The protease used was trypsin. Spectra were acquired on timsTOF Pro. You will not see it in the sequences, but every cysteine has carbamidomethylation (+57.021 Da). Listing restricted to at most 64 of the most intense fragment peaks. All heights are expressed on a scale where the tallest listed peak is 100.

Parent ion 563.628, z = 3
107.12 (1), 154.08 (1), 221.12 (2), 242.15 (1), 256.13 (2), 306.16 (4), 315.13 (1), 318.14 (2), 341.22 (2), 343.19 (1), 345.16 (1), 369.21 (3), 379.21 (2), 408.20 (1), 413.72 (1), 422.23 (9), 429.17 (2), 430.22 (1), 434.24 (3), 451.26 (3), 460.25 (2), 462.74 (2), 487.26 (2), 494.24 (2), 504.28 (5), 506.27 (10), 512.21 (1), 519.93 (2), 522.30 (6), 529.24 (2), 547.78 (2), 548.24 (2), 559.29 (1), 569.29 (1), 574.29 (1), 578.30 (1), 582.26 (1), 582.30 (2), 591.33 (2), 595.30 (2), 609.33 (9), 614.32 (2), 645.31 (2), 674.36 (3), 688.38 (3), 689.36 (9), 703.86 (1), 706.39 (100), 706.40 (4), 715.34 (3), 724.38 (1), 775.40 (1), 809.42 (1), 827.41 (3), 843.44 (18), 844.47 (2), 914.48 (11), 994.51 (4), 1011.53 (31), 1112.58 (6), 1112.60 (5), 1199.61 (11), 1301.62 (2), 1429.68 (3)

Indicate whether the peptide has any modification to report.
The answer is no.

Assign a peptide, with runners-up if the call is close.
IQTFSTPAHPSALYR
Confidence: near certain

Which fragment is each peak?
242.15 -> b2, 256.13 -> internal PSA, 343.19 -> b3, 422.23 -> y7²⁺, 434.24 -> y3-NH3, 451.26 -> y3, 506.27 -> y9²⁺, 522.30 -> y4, 547.78 -> y10-H2O²⁺, 559.29 -> b5-H2O, 591.33 -> y5-H2O, 609.33 -> y5, 688.38 -> y6-H2O, 689.36 -> y6-NH3, 706.39 -> y6, 724.38 -> y13²⁺, 775.40 -> b7, 843.44 -> y7, 914.48 -> y8, 994.51 -> y9-NH3, 1011.53 -> y9, 1112.58 -> y10, 1199.61 -> y11

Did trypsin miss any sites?
Count: 0.